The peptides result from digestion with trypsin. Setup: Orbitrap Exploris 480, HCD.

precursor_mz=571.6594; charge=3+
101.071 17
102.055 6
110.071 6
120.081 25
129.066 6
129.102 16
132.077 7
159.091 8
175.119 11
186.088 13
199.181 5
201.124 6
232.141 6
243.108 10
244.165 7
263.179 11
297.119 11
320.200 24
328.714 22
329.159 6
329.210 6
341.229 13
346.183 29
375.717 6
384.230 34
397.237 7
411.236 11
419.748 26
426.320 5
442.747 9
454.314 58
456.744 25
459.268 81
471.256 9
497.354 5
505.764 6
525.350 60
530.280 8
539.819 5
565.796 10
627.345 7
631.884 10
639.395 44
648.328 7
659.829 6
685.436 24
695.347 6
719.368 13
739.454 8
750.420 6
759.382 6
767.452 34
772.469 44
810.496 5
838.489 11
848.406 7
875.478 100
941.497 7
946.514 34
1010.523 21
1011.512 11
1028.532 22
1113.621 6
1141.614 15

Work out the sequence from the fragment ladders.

For precursor m/z 571.6594 and charge 3+: neutral mass 1711.956 Da.

For the y series, read from the C-terminus and start from water plus a proton (19.018):
y1 175.119: +156.101 = R
y2 232.141: +57.022 = G
y3 346.183: +114.042 = N
y4 459.268: +113.085 = L/I
y6 685.436: +226.168 = perhaps L/I + L/I
y7 772.469: +87.033 = S
y8 875.478: +103.009 = C
y9 946.514: +71.036 = A
From the final y ion to the whole peptide (MH+): 766.45 = an unassigned stretch

b fragments, read from the N-terminus, starting with one proton (1.007):
b? 341.229: +340.222 = an unassigned stretch
b? 454.314: +113.085 = L/I
b? 525.350: +71.036 = A
b? 639.395: +114.045 = N
b? 767.452: +128.057 = Q
b? 838.489: +71.037 = A
b? 941.497: +103.008 = C
b? 1028.532: +87.035 = S
b? 1141.614: +113.082 = L/I

The complement of y 459.268 lies 113.09 from b 1141.614: L/I

Together the steps give [340.222 Da]LANQACSLLLNGR, with each open stretch written as its mass. L is written for L/I.

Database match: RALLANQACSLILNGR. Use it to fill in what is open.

RAL weighs 340.222, for the gap of 340.222.
Total: 1711.952 Da calculated, 1711.956 Da from the precursor.

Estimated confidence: 99%
Marked peaks: imm(Q) (101.07), y1 (175.12), internal AN (186.09), internal SL (201.12), y2 (232.14), internal NQ (243.11), b5++ (263.18), b6++ (320.20), y3-NH3 (329.16), b3 (341.23), y3 (346.18), b7-NH3++ (375.72), b7++ (384.23), b8-NH3++ (411.24), b8++ (419.75), a4 (426.32), b4 (454.31), y4 (459.27), b9++ (471.26), a5 (497.35), b10-H2O++ (505.76), b5 (525.35), b6 (639.40), y6 (685.44), a7 (739.45), b7-NH3 (750.42), b7 (767.45), y7 (772.47), a8 (810.50), b8 (838.49), y8 (875.48), b9 (941.50), y9 (946.51), b10-H2O (1010.52), b10-NH3 (1011.51), b10 (1028.53), a11 (1113.62), b11 (1141.61)